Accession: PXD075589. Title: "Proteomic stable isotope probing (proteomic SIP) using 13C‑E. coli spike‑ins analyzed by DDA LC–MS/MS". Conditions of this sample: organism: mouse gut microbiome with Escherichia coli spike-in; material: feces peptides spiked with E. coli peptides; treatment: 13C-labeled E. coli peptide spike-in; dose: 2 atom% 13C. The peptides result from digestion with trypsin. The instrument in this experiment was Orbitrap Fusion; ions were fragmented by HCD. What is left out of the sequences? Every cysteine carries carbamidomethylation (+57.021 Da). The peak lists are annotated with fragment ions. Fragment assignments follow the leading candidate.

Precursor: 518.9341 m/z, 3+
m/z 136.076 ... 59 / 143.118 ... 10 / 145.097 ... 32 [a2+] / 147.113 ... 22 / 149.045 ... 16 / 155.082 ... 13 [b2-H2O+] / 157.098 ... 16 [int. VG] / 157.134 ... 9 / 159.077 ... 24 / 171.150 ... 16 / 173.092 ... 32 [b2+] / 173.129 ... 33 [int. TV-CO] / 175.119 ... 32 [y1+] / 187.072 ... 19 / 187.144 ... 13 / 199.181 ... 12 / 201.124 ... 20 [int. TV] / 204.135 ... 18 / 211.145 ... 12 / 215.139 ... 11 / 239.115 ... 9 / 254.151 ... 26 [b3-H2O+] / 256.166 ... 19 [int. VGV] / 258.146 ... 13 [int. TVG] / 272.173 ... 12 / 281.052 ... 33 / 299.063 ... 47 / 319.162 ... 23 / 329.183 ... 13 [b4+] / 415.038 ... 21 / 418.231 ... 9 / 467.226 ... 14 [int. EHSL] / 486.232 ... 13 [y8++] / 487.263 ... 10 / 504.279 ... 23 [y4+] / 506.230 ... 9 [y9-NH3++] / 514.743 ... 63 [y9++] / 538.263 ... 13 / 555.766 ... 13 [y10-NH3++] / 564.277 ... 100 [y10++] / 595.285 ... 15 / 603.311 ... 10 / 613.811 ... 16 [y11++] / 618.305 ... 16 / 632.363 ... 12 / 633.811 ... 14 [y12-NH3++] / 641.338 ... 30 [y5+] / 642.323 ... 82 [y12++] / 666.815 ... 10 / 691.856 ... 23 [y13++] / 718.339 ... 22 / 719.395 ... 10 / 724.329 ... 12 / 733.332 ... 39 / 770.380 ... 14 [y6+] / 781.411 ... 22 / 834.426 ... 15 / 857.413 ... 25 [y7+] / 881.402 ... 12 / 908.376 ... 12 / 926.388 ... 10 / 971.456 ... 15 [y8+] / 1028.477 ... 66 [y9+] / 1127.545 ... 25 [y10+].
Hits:
1) ATVGVVGNSEHSLER - 0.99
Mods: none; Elemental formula: C64H107N21O24; Calculated mass: 1553.7798 Da; Error: +0.4 ppm; Bond coverage: 11 of 14; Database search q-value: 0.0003; Order taken from the database: A1-T2, S12-E14